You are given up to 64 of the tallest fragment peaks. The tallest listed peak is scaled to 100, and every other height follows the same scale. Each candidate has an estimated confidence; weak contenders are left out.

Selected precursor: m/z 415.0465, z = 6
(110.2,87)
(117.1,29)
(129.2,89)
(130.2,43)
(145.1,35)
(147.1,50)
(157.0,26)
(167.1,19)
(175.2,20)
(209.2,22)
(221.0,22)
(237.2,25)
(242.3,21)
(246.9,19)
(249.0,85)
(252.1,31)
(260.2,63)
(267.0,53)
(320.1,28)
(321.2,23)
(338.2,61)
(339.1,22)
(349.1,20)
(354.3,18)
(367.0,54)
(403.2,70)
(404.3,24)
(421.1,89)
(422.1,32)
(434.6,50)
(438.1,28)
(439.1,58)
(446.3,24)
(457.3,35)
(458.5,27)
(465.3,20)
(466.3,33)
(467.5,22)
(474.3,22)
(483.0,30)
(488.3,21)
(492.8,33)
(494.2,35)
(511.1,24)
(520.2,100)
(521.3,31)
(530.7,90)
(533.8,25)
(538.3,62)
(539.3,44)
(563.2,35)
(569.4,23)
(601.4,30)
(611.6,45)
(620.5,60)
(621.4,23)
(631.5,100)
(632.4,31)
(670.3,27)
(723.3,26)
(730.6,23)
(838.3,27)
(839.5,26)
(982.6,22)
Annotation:
y1: 147.1
y2: 260.2
y4: 446.3
y6: 631.5
y7: 730.6
y9: 982.6
y12^2+: 620.5
y13^2+: 670.3
y14^3+: 492.8
y16^3+: 530.7
b2: 267.0
b3: 338.2
b4: 439.1
b5: 538.3
b3-18: 320.1
b4-18: 421.1
b5-18: 520.2
imm. H: 110.2
b4-18 M+1: 422.1
b5-18 M+1: 521.3
y6 M+1: 632.4
Matches:
1. EHATVVGSDGGHVGTVDHVGKGEIK [99%]
Modifications: none
Formula: C105H169N33O37
Precursor mass error: -0.1 ppm
Bond coverage: 14 of 24
Observed mass: 2484.235 Da

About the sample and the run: The sample was obtained from Methylorubrum extorquens PA1. Recorded for this sample: strain: PA1; material: bacterial cells; setting: in planta (Arabidopsis thaliana phyllosphere). Digestion: trypsin. Which instrument and fragmentation? Orbitrap Fusion and HCD. The fragment scans are low resolution (about ±0.5 m/z).